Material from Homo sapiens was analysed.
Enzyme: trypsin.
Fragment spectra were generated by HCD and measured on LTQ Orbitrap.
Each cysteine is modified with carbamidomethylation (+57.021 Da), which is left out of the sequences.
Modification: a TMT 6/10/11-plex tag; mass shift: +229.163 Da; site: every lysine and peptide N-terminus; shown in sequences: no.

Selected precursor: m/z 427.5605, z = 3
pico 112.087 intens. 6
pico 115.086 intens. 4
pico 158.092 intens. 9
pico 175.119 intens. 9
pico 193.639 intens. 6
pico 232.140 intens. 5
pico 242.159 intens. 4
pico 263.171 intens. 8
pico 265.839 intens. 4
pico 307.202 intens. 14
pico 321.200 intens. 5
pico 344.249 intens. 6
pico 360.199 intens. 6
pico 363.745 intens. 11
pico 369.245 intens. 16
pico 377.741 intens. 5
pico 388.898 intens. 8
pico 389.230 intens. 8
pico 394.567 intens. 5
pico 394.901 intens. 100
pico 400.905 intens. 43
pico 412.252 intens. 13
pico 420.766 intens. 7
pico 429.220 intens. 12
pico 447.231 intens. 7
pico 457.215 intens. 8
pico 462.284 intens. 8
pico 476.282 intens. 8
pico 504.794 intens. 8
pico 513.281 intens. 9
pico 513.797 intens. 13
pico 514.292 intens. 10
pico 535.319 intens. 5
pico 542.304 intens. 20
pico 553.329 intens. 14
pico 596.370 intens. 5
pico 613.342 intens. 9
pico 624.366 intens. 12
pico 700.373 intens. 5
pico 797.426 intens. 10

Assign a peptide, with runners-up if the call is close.
1. RPSALS[+79.9663]QGR (prob. 99%)

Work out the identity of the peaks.
m/z 112.09: imm(R-NH3)
m/z 158.09: y1-NH3
m/z 175.12: y1
m/z 193.64: b1++
m/z 232.14: y2
m/z 321.20: b4++
m/z 360.20: y3
m/z 377.74: b5++
m/z 394.90: prec-H3PO4+++
m/z 412.25: b6-H3PO4++
m/z 429.22: y4-H3PO4
m/z 476.28: b7-H3PO4++
m/z 504.79: b8-H3PO4++
m/z 542.30: y5-H3PO4
m/z 553.33: b3-NH3
m/z 613.34: y6-H3PO4
m/z 624.37: b4-NH3
m/z 700.37: y7-H3PO4
m/z 797.43: y8-H3PO4

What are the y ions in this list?
y1, y2 and y3.

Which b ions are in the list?
b1, b4 and b5.

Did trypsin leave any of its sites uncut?
It has none.

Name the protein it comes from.
Platelet glycoprotein Ib alpha chain (GP1BA, P07359), residues 627 to 635.